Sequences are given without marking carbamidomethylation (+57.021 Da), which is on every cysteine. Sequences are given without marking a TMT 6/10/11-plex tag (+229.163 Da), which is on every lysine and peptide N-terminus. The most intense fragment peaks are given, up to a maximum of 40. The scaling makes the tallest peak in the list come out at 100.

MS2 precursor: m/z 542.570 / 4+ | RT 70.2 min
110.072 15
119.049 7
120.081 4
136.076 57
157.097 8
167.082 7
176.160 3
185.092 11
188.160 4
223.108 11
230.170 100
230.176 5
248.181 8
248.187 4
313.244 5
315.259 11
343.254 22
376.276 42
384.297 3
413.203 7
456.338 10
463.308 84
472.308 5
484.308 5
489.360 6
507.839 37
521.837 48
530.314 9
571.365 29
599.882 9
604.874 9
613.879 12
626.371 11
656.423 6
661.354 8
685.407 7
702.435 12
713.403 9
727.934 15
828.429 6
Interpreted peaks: y1 (376.276) | y2 (463.308) | y3 (626.371) | y4 (713.403) | y5 (828.429) | b1 (343.254) | b2 (456.338) | b3 (571.365) | b4 (685.407) | b5²⁺ (521.837) | b7²⁺ (613.879) | b9²⁺ (727.934) | b7-H2O²⁺ (604.874) | a1 (315.259) | int(PS-CO) (157.097) | int(PS-H2O) (167.082) | int(PS) (185.092) | int(PSID) (413.203) | int(NK) (472.308) | Imm-Y (136.076) | cleaved tag (230.170)
Candidates, best first: {"IIDNKPSIDSYSK": "99%"}
Modified residues: only the fixed ones | Formula: C89[13C]12H166N19[15N]3O29 | From protein: ATP-dependent translocase ABCB1 (ABCB1, P08183) | Position in protein: 368-380 | Species: Homo sapiens

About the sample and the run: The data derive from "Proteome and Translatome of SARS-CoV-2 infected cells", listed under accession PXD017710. The sample was prepared from Homo sapiens. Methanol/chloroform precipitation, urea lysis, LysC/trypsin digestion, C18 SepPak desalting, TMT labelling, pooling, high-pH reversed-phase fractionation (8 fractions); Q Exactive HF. Sample details: run type: fraction series; material: cells; fraction: 6. Proteolysis was carried out with trypsin. Which instrument and fragmentation? Q Exactive HF and HCD.